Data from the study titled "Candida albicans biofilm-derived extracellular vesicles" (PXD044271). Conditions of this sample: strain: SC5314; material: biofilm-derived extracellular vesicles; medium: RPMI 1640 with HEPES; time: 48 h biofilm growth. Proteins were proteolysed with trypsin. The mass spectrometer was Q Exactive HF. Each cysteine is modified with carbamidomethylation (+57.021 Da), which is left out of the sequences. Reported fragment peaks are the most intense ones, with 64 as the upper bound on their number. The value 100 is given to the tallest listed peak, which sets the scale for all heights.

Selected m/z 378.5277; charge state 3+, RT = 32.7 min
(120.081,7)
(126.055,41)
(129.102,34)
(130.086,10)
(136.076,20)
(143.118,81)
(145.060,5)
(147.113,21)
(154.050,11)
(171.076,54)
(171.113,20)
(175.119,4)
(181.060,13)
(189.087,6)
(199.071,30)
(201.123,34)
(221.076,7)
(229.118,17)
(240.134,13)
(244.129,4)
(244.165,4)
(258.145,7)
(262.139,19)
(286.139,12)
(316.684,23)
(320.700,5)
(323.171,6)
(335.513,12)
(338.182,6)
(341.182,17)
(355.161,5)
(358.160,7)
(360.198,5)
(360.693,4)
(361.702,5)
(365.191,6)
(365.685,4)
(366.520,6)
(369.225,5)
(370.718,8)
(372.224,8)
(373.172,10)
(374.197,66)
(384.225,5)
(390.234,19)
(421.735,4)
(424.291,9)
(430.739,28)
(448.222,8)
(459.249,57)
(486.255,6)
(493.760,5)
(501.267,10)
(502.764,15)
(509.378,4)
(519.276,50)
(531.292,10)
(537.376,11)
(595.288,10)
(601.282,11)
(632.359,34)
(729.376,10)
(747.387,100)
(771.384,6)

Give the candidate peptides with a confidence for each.
ESGIDLEKDK
Certainty: confident

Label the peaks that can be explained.
129.102	y1-H2O
130.086	y1-NH3
143.118	int GI-CO
145.060	int SG
147.113	y1
171.113	int GI
189.087	a2
199.071	b2-H2O
201.123	int ID-CO
229.118	int ID
240.134	int EK-H2O
244.129	y2-H2O
258.145	int EK
262.139	y2
286.139	int GID
316.684	y5++
335.513	y9+++
355.161	int EKD-H2O
358.160	int DLE
365.191	y6-H2O++
365.685	y6-NH3++
372.224	y3-H2O
373.172	int EKD
374.197	y6++
390.234	y3
421.735	y7-H2O++
430.739	y7++
459.249	y8++
486.255	int DLEK
493.760	y9-H2O++
501.267	y4-H2O
502.764	y9++
519.276	y4
632.359	y5
729.376	y6-H2O
747.387	y6